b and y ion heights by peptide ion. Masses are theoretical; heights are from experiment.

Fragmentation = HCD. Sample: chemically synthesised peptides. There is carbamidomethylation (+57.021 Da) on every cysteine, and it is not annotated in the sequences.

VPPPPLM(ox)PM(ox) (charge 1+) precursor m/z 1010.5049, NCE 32
```text
[166.053] 3 y1
[197.128] 20 b2
[263.106] 18 y2
[294.181] 22 b3
[391.234] 22 b4
[410.141] 5 y3
[488.287] 27 b5
[601.371] 8 b6
[620.278] 7 y5
[717.331] 40 y6
[748.406] 30 b7
[814.384] 100 y7
[911.437] 50 y8
```

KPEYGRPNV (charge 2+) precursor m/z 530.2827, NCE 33
```text
[226.155] 8 b2
[329.182] 5 y3
[355.198] 2 b3
[466.235] 31 y8++
[471.743] 3 b8++
[518.261] 1 b4
[542.305] 10 y5
[705.368] 36 y6
[834.410] 39 y7
[931.463] 100 y8
```

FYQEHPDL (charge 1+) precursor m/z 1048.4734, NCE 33
```text
[247.129] 10 y2
[311.139] 33 b2
[344.182] 70 y3
[439.198] 75 b3
[481.241] 41 y4
[568.240] 53 b4
[610.283] 11 y5
[705.299] 100 b5
[917.379] 15 b7
```

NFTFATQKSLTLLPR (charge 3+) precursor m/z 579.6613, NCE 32
```text
[175.119] 5 y1
[262.119] 36 b2
[272.172] 26 y2
[300.197] 1 y5++
[363.166] 10 b3
[385.256] 26 y3
[464.303] 8 y8++
[498.340] 24 y4
[513.256] 3 b9++
[528.332] 3 y9++
[578.856] 24 y10++
[581.272] 1 b5
[599.388] 52 y5
[614.375] 36 y11++
[687.909] 49 y12++
[712.472] 19 y6
[738.433] 100 y13++
[799.504] 49 y7
[811.967] 7 y14++
[927.599] 20 y8
[1025.505] 3 b9
[1055.657] 8 y9
[1156.705] 6 y10
[1227.742] 4 y11
```

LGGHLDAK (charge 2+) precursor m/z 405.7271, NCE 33
```text
[147.113] 53 y1
[171.113] 12 b2
[218.150] 100 y2
[228.134] 4 b3
[292.164] 16 y5++
[297.156] 2 b6++
[320.674] 12 y6++
[333.177] 19 y3
[349.185] 33 y7++
[365.193] 53 b4
[446.261] 31 y4
[478.277] 11 b5
[583.320] 12 y5
[593.304] 38 b6
[640.341] 18 y6
[664.341] 4 b7
[697.363] 89 y7
```

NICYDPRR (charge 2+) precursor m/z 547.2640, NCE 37
```text
[175.119] 61 y1
[228.134] 21 b2
[353.685] 2 y5++
[388.165] 16 b3
[428.273] 100 y3
[433.701] 16 y6++
[490.243] 9 y7++
[543.300] 3 y4
[666.255] 3 b5
[706.363] 5 y5
[866.394] 16 y6
[919.409] 3 b7
```

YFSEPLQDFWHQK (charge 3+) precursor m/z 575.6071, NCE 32
```text
[147.113] 6 y1
[275.171] 8 y2
[311.139] 15 b2
[373.193] 2 y5++
[398.171] 3 b3
[412.230] 19 y3
[494.735] 4 y7++
[527.214] 3 b4
[551.277] 6 y8++
[598.310] 12 y4
[599.804] 100 y9++
[624.266] 1 b5
[664.325] 2 y10++
[707.841] 8 y11++
[745.378] 13 y5
[781.375] 3 y12++
[860.405] 24 y6
[988.464] 21 y7
[1101.548] 9 y8
[1198.600] 20 y9
```